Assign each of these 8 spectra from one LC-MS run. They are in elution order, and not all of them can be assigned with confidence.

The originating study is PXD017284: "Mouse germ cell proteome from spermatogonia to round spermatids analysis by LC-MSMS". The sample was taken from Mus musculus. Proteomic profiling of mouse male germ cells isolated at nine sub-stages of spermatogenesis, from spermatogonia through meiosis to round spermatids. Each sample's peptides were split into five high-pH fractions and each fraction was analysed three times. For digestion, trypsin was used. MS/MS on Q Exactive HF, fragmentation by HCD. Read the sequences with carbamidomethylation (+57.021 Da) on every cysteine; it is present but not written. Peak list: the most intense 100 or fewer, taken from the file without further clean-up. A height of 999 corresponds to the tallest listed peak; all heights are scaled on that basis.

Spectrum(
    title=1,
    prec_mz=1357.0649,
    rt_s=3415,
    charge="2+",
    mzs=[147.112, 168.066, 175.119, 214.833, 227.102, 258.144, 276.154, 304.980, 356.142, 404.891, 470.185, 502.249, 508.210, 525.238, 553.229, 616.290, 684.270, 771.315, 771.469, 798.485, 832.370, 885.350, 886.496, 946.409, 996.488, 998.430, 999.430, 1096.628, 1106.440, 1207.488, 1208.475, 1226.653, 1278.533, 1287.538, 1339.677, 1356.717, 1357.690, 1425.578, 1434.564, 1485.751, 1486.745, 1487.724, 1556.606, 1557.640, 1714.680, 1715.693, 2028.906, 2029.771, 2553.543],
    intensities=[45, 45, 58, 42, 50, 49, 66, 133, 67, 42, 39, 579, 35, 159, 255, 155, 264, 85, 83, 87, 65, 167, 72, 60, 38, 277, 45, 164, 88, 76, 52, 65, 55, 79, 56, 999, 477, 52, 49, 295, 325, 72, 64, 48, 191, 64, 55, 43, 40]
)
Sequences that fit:
* SEAQHMSNISAMFATCNSENPEEK selected as M+1 (high, 99%)
Ion assignments:
y1	147.112
int(PE)	227.102
y2-H2O	258.144
y2	276.154
int(PEE)	356.142
int(ENPE)	470.185
y4	502.249
a5	525.238
b5	553.229
y5	616.290
b6	684.270
b7	771.315
y7	832.370
b8	885.350
y8	946.409
b9	998.430
b9+i	999.430
y9	1106.440
y10	1207.488
y11	1278.533
b12	1287.538
y12	1425.578
y13	1556.606
y15	1714.680
y15+i	1715.693

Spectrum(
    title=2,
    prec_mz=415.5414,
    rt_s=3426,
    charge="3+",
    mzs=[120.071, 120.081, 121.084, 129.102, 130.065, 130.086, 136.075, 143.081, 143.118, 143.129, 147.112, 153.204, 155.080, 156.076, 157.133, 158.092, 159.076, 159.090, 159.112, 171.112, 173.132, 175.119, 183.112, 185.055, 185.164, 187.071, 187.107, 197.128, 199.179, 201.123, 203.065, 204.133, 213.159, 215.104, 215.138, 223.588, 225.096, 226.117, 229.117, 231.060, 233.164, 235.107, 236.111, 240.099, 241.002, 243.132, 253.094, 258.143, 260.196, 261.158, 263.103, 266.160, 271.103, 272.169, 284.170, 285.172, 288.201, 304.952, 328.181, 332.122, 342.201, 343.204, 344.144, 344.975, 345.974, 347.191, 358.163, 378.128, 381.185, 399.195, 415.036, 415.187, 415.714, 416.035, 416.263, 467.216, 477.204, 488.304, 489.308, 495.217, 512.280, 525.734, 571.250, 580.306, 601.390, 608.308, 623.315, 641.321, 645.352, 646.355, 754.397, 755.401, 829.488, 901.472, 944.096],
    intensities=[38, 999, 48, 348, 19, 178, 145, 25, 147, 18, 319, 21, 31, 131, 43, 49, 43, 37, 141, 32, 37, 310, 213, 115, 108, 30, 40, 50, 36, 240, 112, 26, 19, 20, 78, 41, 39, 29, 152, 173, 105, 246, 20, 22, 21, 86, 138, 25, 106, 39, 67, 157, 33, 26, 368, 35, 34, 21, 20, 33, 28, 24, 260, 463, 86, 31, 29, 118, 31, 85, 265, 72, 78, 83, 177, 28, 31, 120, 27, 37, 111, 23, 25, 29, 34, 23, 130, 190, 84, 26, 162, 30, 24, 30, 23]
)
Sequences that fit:
* LDDFLELN[+0.9840]HK (high, 99%)
Ion assignments:
imm F	120.081
imm F+i	121.084
y1-H2O	129.102
y1-NH3	130.086
y1	147.112
a2	201.123
b2	229.117
y2-H2O	266.160
y2	284.170
y2+i	285.172
b3	344.144
int(DDF)	378.128
y3-H2O	381.185
y3	399.195
int(ELN[+0.9840]H)	495.217
y4	512.280
y5-H2O	623.315
y5	641.321
y6	754.397
y6+i	755.401
y7	901.472

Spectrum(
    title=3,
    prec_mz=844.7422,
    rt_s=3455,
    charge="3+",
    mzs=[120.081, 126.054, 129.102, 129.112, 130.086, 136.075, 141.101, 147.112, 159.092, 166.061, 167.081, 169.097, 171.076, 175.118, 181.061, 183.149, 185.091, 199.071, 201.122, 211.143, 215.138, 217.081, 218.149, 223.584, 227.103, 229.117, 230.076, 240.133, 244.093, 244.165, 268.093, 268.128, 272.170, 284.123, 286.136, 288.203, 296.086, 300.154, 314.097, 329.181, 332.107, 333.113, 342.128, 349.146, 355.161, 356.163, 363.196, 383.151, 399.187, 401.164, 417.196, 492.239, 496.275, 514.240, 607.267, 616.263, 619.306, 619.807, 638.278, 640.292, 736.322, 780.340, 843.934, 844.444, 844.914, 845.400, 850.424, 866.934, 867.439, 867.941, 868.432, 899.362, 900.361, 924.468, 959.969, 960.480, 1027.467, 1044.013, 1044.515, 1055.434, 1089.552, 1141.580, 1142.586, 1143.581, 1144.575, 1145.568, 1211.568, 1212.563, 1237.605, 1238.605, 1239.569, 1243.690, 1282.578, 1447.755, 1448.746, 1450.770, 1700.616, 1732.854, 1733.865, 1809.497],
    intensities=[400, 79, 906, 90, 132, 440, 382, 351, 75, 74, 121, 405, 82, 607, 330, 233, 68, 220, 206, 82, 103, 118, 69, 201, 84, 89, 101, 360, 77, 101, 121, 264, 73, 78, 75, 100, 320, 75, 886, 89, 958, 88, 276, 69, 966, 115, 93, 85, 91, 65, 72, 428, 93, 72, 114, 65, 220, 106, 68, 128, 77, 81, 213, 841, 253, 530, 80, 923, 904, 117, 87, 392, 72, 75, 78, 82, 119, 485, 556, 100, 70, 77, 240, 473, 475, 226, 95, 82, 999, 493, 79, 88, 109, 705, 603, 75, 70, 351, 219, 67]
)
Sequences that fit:
* ESDLPAADPSTPIPLKYEDESTR selected as M+1 (high, 99%)
Ion assignments:
imm R	129.112
imm Y	136.075
int(PA-CO)	141.101
int(PS-H2O)	167.081
int(PA)	169.097
y1	175.118
int(LP-CO)	183.149
int(PS)	185.091
b2-H2O	199.071
int(DL-CO)	201.122
int(LP)	211.143
b2	217.081
int(DL)	229.117
int(PAA)	240.133
int(PST-H2O)	268.128
int(ADP)	284.123
int(PST)	286.136
b3-H2O	314.097
b3	332.107
b3+i	333.113
int(PAAD)	355.161
int(PAAD)+i	356.163
y3	363.196
int(DPST)	401.164
y4	492.239
int(PSTPI)	496.275
y8²⁺	514.240
y5	607.267
y10²⁺	619.306
y10²⁺+i	619.807
y6	736.322
y15²⁺	866.934
y15²⁺+i	867.439
y15²⁺+2i	867.941
y7	899.362
y7+i	900.361
y16²⁺	924.468
y17²⁺	959.969
y8	1027.467
y19²⁺	1044.013
y19²⁺+i	1044.515
y10	1237.605
y10+i	1238.605
y12	1447.755
y12+i	1448.746
y15	1732.854
y15+i	1733.865

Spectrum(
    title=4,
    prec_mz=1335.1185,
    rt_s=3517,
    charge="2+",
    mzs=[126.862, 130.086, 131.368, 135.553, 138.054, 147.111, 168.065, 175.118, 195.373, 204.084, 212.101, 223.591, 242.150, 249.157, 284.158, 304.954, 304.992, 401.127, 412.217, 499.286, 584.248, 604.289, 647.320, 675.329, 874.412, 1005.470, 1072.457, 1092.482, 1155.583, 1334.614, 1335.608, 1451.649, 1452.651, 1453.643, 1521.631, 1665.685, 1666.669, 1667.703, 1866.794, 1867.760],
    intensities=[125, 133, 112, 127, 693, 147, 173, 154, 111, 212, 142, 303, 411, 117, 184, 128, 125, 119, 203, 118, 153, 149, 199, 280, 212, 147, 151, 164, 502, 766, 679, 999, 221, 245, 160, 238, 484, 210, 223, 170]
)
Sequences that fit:
* IQTSLTSASLGSADENSMAQADDNLK selected as M+2 (medium, 80%)
* IQTSLTSASLGSADEN[+0.9840]SMAQADDNLK selected as M+1 (very low, 10%)
The extra dalton could be deamidation or an isotope peak.
Ion assignments for the first candidate:
y1-NH3	130.086
y1	147.111
b2	242.150
b4-H2O	412.217
y5	604.289
y6	675.329
y8	874.412
y9	1005.470
y10	1092.482
y14	1521.631
y16	1665.685

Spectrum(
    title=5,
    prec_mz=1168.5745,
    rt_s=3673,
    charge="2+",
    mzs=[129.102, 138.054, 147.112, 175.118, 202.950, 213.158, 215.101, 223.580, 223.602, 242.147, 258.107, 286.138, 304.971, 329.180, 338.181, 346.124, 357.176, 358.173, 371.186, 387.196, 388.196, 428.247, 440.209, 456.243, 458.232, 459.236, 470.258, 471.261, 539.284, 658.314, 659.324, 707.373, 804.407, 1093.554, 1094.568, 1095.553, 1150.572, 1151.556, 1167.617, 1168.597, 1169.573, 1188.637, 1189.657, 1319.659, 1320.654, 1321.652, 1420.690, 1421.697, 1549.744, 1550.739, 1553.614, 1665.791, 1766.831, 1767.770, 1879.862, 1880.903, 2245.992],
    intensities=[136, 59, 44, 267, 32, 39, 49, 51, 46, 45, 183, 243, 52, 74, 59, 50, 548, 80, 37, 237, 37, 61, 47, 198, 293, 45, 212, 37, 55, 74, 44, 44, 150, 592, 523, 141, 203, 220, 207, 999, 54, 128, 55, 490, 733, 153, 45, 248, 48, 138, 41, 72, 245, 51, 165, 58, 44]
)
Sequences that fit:
* VDAAVLTDETPEPPLQAEAPDR selected as M+2 (high, 99%)
Ion assignments:
y1	175.118
int(VL)	213.158
b2	215.101
int(LQ)	242.147
int(DAA)	258.107
b3	286.138
a4	329.180
int(TDE)	346.124
b4	357.176
y3	387.196
y3+i	388.196
a5	428.247
b5	456.243
y4	458.232
y4+i	459.236
y6	658.314
y10	1093.554
y12	1319.659
y12+i	1320.654
y12+2i	1321.652
y13	1420.690
y13+i	1421.697
y14	1549.744
y14+i	1550.739

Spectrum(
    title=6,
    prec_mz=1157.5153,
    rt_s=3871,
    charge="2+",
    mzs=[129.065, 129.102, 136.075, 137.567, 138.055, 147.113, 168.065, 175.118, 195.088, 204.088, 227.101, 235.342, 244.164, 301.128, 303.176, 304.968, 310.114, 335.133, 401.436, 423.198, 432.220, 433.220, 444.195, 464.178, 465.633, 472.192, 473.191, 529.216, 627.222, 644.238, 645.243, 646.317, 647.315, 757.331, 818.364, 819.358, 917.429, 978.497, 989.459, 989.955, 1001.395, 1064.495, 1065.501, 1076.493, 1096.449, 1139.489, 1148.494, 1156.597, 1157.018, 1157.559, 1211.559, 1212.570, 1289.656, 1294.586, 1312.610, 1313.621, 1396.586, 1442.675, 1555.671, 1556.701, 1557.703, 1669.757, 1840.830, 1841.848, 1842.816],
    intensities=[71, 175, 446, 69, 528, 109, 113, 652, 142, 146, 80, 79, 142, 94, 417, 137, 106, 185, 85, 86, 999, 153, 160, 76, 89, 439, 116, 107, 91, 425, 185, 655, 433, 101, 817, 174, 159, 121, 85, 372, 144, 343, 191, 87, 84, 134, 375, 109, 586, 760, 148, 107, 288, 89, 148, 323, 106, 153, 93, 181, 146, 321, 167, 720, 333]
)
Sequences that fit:
* NGYHGDLNETFFVGDVDEGAR selected as M+2 (fairly high, 90%)
* NGYHGDLN[+0.9840]ETFFVGDVDEGAR selected as M+1 (very low, 10%)
The extra dalton could be deamidation or an isotope peak.
Ion assignments for the first candidate:
int(GA)	129.065
imm Y	136.075
y1	175.118
int(HG)	195.088
int(YH)	301.128
y3	303.176
int(HGD)	310.114
b3	335.133
int(HGDL)	423.198
y4	432.220
y4+i	433.220
a4	444.195
b4	472.192
b4+i	473.191
b5	529.216
b6-NH3	627.222
b6	644.238
b6+i	645.243
y6	646.317
y6+i	647.315
b7	757.331
y8	818.364
y9	917.429
y18²⁺	989.459
y18²⁺+i	989.955
y10	1064.495
y10+i	1065.501
y11	1211.559
y11+i	1212.570
y12-H2O	1294.586
y12	1312.610
y12+i	1313.621
y17	1840.830
y17+i	1841.848

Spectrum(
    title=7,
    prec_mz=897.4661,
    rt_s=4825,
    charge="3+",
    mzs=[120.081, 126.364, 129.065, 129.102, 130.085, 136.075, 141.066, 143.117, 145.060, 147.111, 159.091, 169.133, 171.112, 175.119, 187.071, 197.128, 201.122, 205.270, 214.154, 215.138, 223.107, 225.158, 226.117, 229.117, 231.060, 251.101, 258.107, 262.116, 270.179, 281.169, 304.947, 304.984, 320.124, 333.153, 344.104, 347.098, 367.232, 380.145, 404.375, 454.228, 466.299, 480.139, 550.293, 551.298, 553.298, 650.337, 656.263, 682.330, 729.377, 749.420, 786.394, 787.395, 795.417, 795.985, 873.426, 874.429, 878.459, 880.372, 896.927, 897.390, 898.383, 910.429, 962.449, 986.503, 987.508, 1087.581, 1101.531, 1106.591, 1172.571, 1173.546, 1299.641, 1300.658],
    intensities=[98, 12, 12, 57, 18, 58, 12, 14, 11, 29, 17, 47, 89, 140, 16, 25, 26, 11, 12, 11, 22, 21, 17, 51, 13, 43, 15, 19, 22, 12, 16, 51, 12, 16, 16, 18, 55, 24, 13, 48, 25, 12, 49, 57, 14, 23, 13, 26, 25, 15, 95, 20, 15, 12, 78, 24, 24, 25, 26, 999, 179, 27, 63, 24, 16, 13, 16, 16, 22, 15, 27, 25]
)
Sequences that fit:
* VAVPVPVQEVEIDAAADLSGPQEVEK selected as M+1 (fairly high, 90%)
Ion assignments:
y1-H2O	129.102
y1-NH3	130.085
a2	143.117
y1	147.111
b2	171.112
int(DAA)	258.107
b3	270.179
b4	367.232
int(PVQE)	454.228
b5	466.299
int(PVQEV)	553.298
y6	729.377
y7	786.394
y7+i	787.395
y8	873.426
y8+i	874.429
y9	986.503
y9+i	987.508
y10	1101.531
y11	1172.571

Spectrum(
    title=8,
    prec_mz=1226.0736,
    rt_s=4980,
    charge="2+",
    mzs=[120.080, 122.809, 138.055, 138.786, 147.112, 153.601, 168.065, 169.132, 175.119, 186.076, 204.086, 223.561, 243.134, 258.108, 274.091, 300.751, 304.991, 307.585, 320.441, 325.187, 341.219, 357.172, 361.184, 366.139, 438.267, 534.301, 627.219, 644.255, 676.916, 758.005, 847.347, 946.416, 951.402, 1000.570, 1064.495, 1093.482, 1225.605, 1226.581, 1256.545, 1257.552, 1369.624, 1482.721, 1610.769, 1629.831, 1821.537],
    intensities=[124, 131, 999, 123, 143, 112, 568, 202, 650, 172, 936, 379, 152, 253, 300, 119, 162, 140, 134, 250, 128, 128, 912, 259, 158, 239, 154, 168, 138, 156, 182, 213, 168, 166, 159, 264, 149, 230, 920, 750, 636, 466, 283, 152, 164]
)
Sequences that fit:
* LEGDDNPVQLIYFVENQDGER selected as M+1 (high, 99%)
Ion assignments:
imm F	120.080
y1	175.119
b2	243.134
int(PVQ)	325.187
int(VQL)	341.219
y3	361.184
int(PVQL)	438.267
b6-NH3	627.219
b6	644.255
y7	847.347
y8	946.416
b9-NH3	951.402
b10-NH3	1064.495
y9	1093.482
y10	1256.545
y10+i	1257.552
y11	1369.624
y12	1482.721
y13	1610.769